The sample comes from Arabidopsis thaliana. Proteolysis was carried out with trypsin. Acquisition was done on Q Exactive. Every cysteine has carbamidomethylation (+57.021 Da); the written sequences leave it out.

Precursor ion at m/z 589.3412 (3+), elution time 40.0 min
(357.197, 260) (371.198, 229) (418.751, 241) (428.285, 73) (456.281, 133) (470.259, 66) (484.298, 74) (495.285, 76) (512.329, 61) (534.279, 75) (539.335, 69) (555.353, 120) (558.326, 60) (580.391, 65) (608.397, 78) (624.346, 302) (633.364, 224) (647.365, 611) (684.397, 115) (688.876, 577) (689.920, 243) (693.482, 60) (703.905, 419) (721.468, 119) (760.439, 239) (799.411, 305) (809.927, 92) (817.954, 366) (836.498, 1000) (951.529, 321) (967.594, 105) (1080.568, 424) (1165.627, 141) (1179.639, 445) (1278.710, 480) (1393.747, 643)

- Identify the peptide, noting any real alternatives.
  IKDVVEDPQRLLLDI
Certainty: 0.99
Alternative assignments: none found

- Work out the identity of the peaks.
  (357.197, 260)[?] (371.198, 229)[?] (418.751, 241)[?] (428.285, 73)[a4] (456.281, 133)[b4] (470.259, 66)[?] (484.298, 74)[y8²⁺] (495.285, 76)[?] (512.329, 61)[?] (534.279, 75)[?] (539.335, 69)[?] (555.353, 120)[b5] (558.326, 60)[?] (580.391, 65)[?] (608.397, 78)[?] (624.346, 302)[?] (633.364, 224)[?] (647.365, 611)[b11²⁺] (684.397, 115)[b6] (688.876, 577)[?] (689.920, 243)[?] (693.482, 60)[?] (703.905, 419)[b12²⁺] (721.468, 119)[internal-PQRLLL] (760.439, 239)[b13²⁺] (799.411, 305)[b7] (809.927, 92)[?] (817.954, 366)[b14²⁺] (836.498, 1000)[?] (951.529, 321)[?] (967.594, 105)[y8] (1080.568, 424)[?] (1165.627, 141)[?] (1179.639, 445)[?] (1278.710, 480)[?] (1393.747, 643)[?]

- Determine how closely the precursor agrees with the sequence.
  Theoretical m/z 589.3401; mass error +1.8 ppm.